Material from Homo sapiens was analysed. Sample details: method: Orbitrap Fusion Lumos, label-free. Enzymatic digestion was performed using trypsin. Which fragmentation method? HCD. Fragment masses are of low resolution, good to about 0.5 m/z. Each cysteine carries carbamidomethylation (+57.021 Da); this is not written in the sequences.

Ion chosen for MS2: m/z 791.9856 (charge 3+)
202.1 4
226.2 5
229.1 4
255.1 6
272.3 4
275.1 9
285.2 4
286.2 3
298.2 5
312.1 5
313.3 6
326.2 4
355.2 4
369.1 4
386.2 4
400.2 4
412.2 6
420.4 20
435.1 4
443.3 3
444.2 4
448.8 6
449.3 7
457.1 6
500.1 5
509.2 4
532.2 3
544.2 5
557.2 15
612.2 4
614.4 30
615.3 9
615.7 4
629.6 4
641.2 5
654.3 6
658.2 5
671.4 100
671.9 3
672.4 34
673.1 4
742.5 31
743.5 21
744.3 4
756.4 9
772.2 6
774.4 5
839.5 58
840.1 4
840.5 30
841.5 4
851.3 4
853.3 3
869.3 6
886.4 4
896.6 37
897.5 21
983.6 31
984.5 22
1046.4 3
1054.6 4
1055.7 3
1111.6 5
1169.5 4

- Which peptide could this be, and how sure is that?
  SGGGGGGNNNGGCCGGASGPAGGGGGGGPR
Probability correct: 99%

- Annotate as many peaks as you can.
  * 202.1 = b3
* 272.3 = y2
* 298.2 = b5-H2O
* 355.2 = b6-H2O
* 386.2 = y4
* 420.4 = y11^2+
* 443.3 = y5
* 448.8 = y12^2+
* 544.2 = b8
* 557.2 = y7
* 614.4 = y8
* 615.3 = y8 13C
* 654.3 = y9-NH3
* 671.4 = y9
* 742.5 = y10
* 839.5 = y11
* 886.4 = b12
* 896.6 = y12
* 897.5 = y12 13C
* 983.6 = y13
* 984.5 = y13 13C
* 1046.4 = b13
* 1054.6 = y14
* 1111.6 = y15